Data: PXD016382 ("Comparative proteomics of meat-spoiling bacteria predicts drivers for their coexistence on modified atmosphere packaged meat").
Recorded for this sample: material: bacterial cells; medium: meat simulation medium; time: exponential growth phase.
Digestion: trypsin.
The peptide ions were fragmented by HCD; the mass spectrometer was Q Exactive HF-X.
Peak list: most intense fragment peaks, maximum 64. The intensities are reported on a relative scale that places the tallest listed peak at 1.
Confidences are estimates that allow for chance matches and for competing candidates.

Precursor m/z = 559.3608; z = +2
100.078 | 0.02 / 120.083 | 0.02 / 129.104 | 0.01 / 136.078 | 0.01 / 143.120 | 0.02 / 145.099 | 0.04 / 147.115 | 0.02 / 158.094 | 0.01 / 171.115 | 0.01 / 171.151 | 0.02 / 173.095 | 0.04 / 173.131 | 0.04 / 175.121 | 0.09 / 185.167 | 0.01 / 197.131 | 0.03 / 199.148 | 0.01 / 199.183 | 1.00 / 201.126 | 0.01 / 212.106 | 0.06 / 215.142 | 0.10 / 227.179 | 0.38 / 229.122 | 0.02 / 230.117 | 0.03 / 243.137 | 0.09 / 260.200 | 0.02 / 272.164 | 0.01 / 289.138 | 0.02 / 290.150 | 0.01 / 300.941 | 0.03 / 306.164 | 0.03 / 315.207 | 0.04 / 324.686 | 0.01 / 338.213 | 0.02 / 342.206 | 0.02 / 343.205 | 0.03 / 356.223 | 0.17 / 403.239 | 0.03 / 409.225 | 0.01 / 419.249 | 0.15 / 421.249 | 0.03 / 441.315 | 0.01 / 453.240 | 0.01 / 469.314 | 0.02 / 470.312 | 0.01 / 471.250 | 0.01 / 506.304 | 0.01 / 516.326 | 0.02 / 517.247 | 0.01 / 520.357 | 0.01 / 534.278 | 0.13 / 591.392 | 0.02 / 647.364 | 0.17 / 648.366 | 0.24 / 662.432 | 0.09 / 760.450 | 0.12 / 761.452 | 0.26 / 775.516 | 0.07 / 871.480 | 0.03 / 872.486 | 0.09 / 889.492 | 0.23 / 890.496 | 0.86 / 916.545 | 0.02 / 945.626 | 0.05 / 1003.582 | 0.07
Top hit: ATGLIAAFLIK - 90%
Modifications: none
Formula: C54H92N12O13
Calculated mass: 1116.6907 Da
Mass error: +14.6 ppm
Matched intensity: 11%
Cleavages seen: 8 of 10
Measured neutral mass: 1116.707 Da
Stretches of unproven order: A1-T2, F8-L9
Fragment annotation:
Imm-F	120.083
y1-H2O	129.104
a2	145.099
y1	147.115
b2	173.095
b3-H2O	212.106
b3	230.117
y2	260.200
a4	315.207
b4	343.205
y4	520.357
y5	591.392
y6	662.432
y7	775.516
y9	945.626